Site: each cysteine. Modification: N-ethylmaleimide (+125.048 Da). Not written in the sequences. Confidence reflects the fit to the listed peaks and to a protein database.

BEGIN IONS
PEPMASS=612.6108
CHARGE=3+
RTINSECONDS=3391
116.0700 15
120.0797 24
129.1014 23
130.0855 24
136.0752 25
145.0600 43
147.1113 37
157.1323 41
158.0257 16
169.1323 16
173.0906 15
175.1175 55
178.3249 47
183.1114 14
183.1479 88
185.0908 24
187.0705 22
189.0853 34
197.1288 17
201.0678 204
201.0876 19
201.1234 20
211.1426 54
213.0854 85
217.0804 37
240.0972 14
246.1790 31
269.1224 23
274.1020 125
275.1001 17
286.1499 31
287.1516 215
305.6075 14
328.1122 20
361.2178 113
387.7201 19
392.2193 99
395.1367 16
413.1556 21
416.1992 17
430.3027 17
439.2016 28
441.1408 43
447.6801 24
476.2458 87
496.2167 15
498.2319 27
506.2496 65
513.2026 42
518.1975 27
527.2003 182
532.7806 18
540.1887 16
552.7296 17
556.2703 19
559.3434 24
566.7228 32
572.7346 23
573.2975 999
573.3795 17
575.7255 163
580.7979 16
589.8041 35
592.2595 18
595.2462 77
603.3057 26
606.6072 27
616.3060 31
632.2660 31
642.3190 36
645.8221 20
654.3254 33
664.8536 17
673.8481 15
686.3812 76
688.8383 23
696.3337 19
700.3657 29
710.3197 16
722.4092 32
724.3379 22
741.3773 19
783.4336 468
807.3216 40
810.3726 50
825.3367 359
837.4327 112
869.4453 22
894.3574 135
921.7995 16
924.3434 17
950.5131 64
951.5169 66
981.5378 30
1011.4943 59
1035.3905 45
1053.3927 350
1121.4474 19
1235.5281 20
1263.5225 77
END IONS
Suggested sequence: ERPDDPDCPLPDVSR
Match confidence: 0.99
Chemical formula: C76H118N22O29S
Theoretical neutral mass: 1834.8156 Da
Matched intensity: 66%
Backbone bonds with an ion: 9 of 14
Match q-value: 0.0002
From protein: 3-hydroxyisobutyryl-CoA hydrolase (FGENESH: predicted gene_7.106, A0A0K3CH59)
Residues: 312-326
Stretches of unproven order: E1-R2, P3-D4, D5-D7, V13-S14
What each peak is: {"y5": 573.2975, "y7": 783.4336, "b7": 825.3367, "b8": 1053.3927, "y5++": 287.1516, "b8++": 527.2003, "b9++": 575.7255, "y3": 361.2178, "y7++": 392.2193, "int(PL-CO)": 183.1479, "y4": 476.2458, "int(PD)": 213.0854, "b10": 1263.5225, "b5-H2O": 595.2462, "y6": 686.3812, "y8++": 506.2496, "y8": 1011.4943, "y1": 175.1175, "int(PL)": 211.1426, "b8-H2O": 1035.3905, "int(PDC)": 441.1408, "b7-H2O": 807.3216, "b9-H2O++": 566.7228, "b10++": 632.2660, "b2": 286.1499, "int(CPL)": 439.2016, "b4": 498.2319, "p-H2O+++": 606.6072, "b8-H2O++": 518.1975, "int(PD-CO)": 185.0908, "b2-NH3": 269.1224, "int(PDD)": 328.1122, "a10": 1235.5281, "y5-NH3": 556.2703, "int(PDDPD)": 540.1887}

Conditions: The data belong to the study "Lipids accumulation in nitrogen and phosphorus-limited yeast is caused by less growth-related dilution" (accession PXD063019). Species in the dataset: Yarrowia lipolytica and Rhodotorula toruloides. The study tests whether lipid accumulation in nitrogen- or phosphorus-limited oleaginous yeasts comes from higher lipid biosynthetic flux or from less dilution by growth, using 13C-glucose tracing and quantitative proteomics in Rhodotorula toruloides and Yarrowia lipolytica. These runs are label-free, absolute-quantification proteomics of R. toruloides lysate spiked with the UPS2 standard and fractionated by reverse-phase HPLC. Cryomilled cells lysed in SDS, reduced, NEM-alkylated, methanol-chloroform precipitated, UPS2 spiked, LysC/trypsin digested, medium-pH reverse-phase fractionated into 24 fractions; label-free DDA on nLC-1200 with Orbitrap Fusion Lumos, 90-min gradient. Recorded for this sample: strain: IFO0880; material: cells; method: label-free data-dependent acquisition, Orbitrap Fusion Lumos. Enzymatic digestion was performed using trypsin. Fragmentation | HCD.